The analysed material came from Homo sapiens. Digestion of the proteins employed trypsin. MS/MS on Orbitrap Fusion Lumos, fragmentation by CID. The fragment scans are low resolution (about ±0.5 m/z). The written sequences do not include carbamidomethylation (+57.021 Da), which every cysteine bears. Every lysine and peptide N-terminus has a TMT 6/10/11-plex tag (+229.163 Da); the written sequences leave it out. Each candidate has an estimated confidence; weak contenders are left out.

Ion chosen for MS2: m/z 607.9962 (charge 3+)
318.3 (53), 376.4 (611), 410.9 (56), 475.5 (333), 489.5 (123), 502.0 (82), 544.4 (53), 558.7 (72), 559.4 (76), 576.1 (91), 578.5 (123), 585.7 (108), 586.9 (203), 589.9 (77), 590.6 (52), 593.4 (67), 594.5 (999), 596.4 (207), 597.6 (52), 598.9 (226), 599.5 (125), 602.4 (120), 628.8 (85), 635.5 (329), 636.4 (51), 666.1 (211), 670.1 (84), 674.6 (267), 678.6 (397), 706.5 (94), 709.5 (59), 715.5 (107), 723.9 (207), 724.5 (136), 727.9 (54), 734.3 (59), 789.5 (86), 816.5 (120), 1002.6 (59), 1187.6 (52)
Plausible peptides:
  DLTSGLGENACVK [99%]
Formula: C71[13C]8H134N18[15N]2O26S; Precursor error: -2.2 ppm; Explained intensity: 56%; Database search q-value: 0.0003; Species: Homo sapiens; Residues the ladder does not order: D1-T3, S4-L6, G7-E8
Identified fragments:
mz,ion
376.4,y1
635.5,y3
318.3,y3²⁺
706.5,y4
410.9,y5²⁺
559.4,b3
816.5,b6
1002.6,b8
502.0,b8²⁺
558.7,b9²⁺
1187.6,b10
594.5,b10²⁺
674.6,b11²⁺
723.9,b12²⁺
475.5,y2 or y6²⁺
602.4,p-H2O³⁺
636.4,y3 iso1